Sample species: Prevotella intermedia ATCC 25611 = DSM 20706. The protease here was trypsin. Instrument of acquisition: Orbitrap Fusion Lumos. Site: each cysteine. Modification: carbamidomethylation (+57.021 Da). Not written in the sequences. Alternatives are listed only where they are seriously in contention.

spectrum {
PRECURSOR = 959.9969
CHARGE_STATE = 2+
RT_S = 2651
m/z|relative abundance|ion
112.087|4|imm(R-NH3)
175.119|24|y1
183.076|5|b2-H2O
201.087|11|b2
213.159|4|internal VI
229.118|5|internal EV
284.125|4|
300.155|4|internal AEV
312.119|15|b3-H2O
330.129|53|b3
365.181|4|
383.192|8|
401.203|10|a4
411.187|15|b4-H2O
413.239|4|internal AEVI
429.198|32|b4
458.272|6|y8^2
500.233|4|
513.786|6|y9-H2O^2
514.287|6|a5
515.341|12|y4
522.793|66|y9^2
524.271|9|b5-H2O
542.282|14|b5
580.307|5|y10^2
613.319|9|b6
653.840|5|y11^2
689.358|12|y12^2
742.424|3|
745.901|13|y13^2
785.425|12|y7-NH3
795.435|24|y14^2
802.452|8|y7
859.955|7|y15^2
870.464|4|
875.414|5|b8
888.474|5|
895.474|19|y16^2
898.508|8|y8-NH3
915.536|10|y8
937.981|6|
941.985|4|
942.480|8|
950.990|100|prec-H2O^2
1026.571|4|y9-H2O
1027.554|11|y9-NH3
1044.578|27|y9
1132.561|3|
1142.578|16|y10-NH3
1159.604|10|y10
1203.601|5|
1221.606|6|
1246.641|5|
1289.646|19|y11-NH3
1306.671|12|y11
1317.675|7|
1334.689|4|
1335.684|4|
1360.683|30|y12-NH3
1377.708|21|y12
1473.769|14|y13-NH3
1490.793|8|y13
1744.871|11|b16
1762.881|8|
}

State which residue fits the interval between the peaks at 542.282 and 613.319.
Observed 71.037, residue mass 71.037, matched to alanine (A).

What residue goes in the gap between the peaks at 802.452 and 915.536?
A difference of 113.084 is observed; it matches leucine or isoleucine (L/I), residue mass 113.084.

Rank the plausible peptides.
EAEVIAFDELGTEAIRR
Chance of being right: 0.99

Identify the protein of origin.
Fumarate hydratase (CUB97_10070, A0A2M8M3D7), residues 139 to 155 (not unique: other genes encoding it, 8).

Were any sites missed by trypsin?
1 skipped, after R16.

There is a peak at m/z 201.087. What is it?
m/z 201.087 represents b2, namely the first 2 residues (EA), charge 1+.

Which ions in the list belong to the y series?
y1, y4, y7, y8, y9, y10, y11, y12, y13, y14, y15 and y16.